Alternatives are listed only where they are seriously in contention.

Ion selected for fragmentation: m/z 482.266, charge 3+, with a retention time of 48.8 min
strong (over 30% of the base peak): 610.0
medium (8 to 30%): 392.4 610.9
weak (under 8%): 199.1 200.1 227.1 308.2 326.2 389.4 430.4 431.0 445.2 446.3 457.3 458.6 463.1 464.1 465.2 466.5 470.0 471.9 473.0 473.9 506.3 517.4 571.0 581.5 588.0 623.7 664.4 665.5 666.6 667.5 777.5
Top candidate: no confident match
Measured neutral mass: 1443.776 Da

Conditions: Protease used: trypsin. Recorded with CID fragmentation (instrument: LTQ Orbitrap Elite). MS2 resolution: low (0.5 m/z tolerance).